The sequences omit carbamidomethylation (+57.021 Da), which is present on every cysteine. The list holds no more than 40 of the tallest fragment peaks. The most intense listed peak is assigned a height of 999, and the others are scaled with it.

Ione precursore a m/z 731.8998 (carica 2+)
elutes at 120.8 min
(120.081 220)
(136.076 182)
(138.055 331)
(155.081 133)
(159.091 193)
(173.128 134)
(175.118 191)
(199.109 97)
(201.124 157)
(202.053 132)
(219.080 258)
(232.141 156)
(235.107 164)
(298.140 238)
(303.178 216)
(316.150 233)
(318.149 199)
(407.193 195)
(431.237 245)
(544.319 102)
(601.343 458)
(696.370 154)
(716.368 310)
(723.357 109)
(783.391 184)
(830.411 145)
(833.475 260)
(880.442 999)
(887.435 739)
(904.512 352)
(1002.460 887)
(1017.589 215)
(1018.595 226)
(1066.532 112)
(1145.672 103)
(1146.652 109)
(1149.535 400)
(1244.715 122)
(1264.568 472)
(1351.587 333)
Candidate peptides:
1) AM(+15.99)VQLATAASGTVVK, very likely
Modifications: oxidation on M2 | Formula: C62H111N17O21S | Intensity explained: 19% | Cleavages seen: 6 of 14 | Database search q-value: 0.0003 | From protein: Putative HTH-type transcriptional regulator Rv1287 (Rv1287, P9WME3) | Organism: Mycobacterium tuberculosis | Order taken from the database: T7-K15
Labelled peaks: 904.512 = y10, 833.475 = y9, 219.080 = b2, 1018.595 = y11 isotope, 1017.589 = y11, 318.149 = b3, 696.370 = y14(2+), 155.081 = b2-CH4SO, 1244.715 = y13, 1145.672 = y12
Likely also present: ISDFDGNDGLQAGR (2+), giving 175.118 = y1, 201.124 = b2, 232.141 = y2, 303.178 = y3, 316.150 = b3, 431.237 = y4, 544.319 = y5, 601.343 = y6, 716.368 = y7, 830.411 = y8, 887.435 = y9, 1002.460 = y10, 1149.535 = y11, 1351.587 = y13

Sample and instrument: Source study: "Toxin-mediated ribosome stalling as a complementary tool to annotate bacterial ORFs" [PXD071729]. The sample material stems from Mycobacterium tuberculosis H37Rv. The digest was prepared with trypsin. Spectrometer: Orbitrap Eclipse.